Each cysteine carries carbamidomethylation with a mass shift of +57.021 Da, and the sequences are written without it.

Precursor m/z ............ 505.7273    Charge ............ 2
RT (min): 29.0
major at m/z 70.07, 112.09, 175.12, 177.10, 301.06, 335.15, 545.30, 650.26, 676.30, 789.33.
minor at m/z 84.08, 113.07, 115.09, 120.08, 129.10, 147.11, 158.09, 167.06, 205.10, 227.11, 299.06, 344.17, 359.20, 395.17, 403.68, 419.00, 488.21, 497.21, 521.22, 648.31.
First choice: GFREGECR
Match confidence: 99%
Other candidates: n/a
Modifications: only the fixed ones; Formula: C40H63N15O14S; Calculated mass: 1009.4400 Da; Bonds covered: 5 of 7; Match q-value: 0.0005; From protein: Serine hydroxymethyltransferase 2 (glyA2, Q9I138); Protein positions: 373-380; Measured neutral mass: 1009.440 Da; Residues whose order the peaks leave open: G1-F2, G5-E6
Fragment annotation: imm. R-NH3 at 112.09; imm. F at 120.08; y1-NH3+ at 158.09; y1+ at 175.12; a2+ at 177.10; b2+ at 205.10; y2+ at 335.15; b3-NH3+ at 344.17; y6-NH3++ at 395.17; y6++ at 403.68; prec-NH3++ at 497.21; y4+ at 521.22; a6+ at 648.31; y5+ at 650.26; b6+ at 676.30; y6-NH3+ at 789.33

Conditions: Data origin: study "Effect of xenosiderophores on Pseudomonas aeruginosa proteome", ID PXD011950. The sample comes from Pseudomonas aeruginosa PAO1. The study asks how Pseudomonas aeruginosa changes its proteome when it senses siderophores made by other microbes (xenosiderophores). PAO1 was grown under iron starvation with or without different xenosiderophores, and cell lysates were analysed by shotgun proteomics in biological triplicates. Recorded for this sample: strain: PAO1; material: cell lysate; medium: iron-starvation medium. Proteolytic enzyme: trypsin. Mass spectrometer used: Q Exactive.